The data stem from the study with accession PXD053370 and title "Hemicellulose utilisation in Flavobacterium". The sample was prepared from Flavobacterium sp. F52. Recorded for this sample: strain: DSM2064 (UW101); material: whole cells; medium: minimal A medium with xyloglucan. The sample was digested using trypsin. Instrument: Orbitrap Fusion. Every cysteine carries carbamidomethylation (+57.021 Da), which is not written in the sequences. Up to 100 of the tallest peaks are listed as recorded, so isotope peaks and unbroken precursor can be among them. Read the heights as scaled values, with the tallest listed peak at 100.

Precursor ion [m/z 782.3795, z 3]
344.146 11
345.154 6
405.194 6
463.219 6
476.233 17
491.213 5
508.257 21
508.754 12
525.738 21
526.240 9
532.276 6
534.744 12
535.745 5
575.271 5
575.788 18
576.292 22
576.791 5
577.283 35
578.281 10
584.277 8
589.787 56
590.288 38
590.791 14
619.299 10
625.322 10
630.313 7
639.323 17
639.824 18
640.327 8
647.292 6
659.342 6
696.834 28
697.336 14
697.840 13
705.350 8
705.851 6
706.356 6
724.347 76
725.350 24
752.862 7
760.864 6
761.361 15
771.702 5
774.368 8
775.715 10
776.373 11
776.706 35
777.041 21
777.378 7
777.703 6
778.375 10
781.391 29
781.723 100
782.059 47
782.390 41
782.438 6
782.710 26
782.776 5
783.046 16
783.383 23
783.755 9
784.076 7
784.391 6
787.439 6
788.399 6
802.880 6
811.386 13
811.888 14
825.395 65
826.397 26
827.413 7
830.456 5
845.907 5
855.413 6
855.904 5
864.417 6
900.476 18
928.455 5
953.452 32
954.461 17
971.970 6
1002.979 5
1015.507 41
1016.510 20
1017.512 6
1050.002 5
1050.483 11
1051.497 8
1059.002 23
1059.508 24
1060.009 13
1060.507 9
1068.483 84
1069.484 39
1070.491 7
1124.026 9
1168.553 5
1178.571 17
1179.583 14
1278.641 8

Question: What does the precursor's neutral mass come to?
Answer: M = (m/z − 1.00728) × 3 = 2344.117 Da.

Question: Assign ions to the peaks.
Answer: 405.194 (y3) | 476.233 (y4) | 577.283 (y5) | 724.347 (y6) | 825.395 (y7) | 953.452 (y8) | 1068.483 (y9) | 534.744 (y9++) | 584.277 (y10++) | 1059.002 (y18++) | 344.146 (b3) | 491.213 (b4) | 619.299 (b5) | 900.476 (b8) | 1015.507 (b9) | 508.257 (b9++) | 1178.571 (b10) | 589.787 (b10++) | 639.323 (b11++) | 696.834 (b12++) | 760.864 (b13++) | 811.386 (b14++) | 1050.483 (y9-H2O) | 525.738 (y9-H2O++) | 575.271 (y10-H2O++) | 1050.002 (y18-H2O++) | 630.313 (b11-H2O++) | 802.880 (b14-NH3++) | 463.219 (a4) | 776.373 (p-H2O+++) | 776.706 (p-NH3+++) | 659.342 (int PLADYV) | 508.754 (b9++ 13C) | 526.240 (y9-H2O++ 13C) | 578.281 (y5 13C) | 590.288 (b10++ 13C) | 590.791 (b10++ 13C2) | 639.824 (b11++ 13C) | 640.327 (b11++ 13C2) | 697.336 (b12++ 13C) | 697.840 (b12++ 13C2) | 725.350 (y6 13C) | 777.041 (p-NH3+++ 13C) | 777.378 (p-NH3+++ 13C2) | 811.888 (b14++ 13C) | 826.397 (y7 13C) | 954.461 (y8 13C) | 1016.510 (b9 13C) | 1017.512 (b9 13C2) | 1059.508 (y18++ 13C) | 1060.009 (y18++ 13C2) | 1060.507 (y18++ 13C3) | 1069.484 (y9 13C) | 1070.491 (y9 13C2) | 1179.583 (b10 13C)

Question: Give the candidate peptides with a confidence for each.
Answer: VEDFKPLADYVDQTFTAEEK (0.99)

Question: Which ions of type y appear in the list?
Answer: y3, y4, y5, y6, y7, y8, y9, y10 and y18.

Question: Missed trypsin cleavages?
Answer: The peptide contains none.

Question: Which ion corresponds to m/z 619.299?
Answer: What appears at m/z 619.299 is b5, namely the first 5 residues (VEDFK), charge 1+.